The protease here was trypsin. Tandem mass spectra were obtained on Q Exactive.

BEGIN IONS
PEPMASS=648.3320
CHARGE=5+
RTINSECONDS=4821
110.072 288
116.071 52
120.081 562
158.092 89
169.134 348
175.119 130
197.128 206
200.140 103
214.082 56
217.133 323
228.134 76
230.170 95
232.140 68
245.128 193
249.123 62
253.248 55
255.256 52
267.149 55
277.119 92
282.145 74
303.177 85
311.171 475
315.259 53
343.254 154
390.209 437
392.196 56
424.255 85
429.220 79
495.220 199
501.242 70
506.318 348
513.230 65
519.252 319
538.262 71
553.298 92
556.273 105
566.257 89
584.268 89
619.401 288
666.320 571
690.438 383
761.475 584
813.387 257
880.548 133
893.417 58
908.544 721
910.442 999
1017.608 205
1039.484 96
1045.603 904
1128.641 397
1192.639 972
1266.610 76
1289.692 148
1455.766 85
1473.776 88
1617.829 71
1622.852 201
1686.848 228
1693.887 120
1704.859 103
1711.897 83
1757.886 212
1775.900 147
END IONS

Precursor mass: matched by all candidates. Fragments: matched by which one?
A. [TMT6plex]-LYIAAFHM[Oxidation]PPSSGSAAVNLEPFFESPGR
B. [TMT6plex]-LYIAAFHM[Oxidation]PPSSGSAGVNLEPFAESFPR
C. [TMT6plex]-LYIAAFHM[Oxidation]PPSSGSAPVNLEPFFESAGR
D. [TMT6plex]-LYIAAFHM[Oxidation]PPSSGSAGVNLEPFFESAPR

The answer is C, [TMT6plex]-LYIAAFHM[Oxidation]PPSSGSAPVNLEPFFESAGR. Looking at matched b and y ions, we get 15 for A, 14 for B, 23 for C and 14 for D.

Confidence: 0.99
Fragment matches: 110.072: imm. H, 120.081: imm. F, 158.092: y1-NH3, 169.134: internal-PV-CO, 175.119: y1, 197.128: internal-PV, 200.140: internal-NL-CO, 217.133: internal-PF-CO, 228.134: internal-NL, 230.170: intact tag, 232.140: y2, 245.128: internal-PF, 249.123: internal-FE-CO, 277.119: internal-FE, 282.145: internal-PPS, 303.177: y3, 311.171: internal-PVN, 315.259: a1, 343.254: b1, 390.209: y4, 392.196: internal-PFF, 424.255: internal-PVNL, 501.242: y5-H2O, 506.318: b2, 513.230: internal-PPSSGS, 519.252: y5, 553.298: internal-PVNLE, 619.401: b3, 666.320: y6, 690.438: b4, 761.475: b5, 813.387: y7, 880.548: a6, 893.417: y8-NH3, 908.544: b6, 910.442: y8, 1017.608: a7, 1039.484: y9, 1045.603: b7, 1128.641: b8-CH4SO, 1192.639: b8, 1266.610: y11, 1289.692: b9, 1455.766: b11-H2O, 1473.776: b11, 1617.829: b13, 1686.848: b14-H2O, 1704.859: b14, 1711.897: b15-CH4SO, 1757.886: b15-H2O, 1775.900: b15